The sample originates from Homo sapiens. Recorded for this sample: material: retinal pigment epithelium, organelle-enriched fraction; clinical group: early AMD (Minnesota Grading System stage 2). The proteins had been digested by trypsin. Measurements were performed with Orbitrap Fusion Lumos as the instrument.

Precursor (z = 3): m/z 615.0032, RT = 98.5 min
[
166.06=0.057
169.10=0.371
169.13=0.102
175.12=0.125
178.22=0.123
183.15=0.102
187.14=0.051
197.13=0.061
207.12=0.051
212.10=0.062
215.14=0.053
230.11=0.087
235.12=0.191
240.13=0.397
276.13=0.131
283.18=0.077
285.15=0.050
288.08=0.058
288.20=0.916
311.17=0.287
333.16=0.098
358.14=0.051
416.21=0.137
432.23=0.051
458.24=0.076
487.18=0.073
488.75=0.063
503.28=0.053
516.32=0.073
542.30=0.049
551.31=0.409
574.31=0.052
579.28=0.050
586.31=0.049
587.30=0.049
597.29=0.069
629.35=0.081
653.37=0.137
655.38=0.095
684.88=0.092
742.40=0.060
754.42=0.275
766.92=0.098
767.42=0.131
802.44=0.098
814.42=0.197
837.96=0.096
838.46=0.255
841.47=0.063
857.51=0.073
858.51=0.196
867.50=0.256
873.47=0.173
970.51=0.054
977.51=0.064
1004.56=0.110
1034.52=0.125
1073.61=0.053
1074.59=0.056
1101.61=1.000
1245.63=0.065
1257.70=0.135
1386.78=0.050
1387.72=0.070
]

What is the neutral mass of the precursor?
1841.988 Da = 3 × (m/z − 1.00728).

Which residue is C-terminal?
Residue: arginine (R).

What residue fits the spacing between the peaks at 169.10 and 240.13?
The distance between the peaks is 71.03, which fits the residue mass of alanine (A), 71.04.

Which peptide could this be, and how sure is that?
1) PAAAFQGVPHLTHLDLR	confident

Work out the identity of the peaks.
169.10 [b2], 169.13 [int(VP-CO)], 175.12 [y1], 187.14 [int(LT-CO)], 197.13 [int(VP)], 207.12 [int(PH-CO)], 215.14 [int(LT)], 235.12 [int(PH)], 240.13 [b3], 276.13 [int(FQ)], 283.18 [a4], 285.15 [int(QGV)], 288.20 [y2], 311.17 [b4], 333.16 [int(FQG)], 432.23 [int(FQGV)], 458.24 [b5], 488.75 [b10++], 516.32 [y4], 542.30 [y9-H2O++], 551.31 [y9++], 586.31 [int(PHLTH)], 587.30 [b12-NH3++], 629.35 [y11++], 653.37 [y5], 684.88 [y12-NH3++], 754.42 [y6], 766.92 [y13++], 767.42 [y13++ isotope], 802.44 [y14++], 837.96 [y15++], 867.50 [y7], 873.47 [y16++], 1004.56 [y8], 1101.61 [y9], 1257.70 [y11]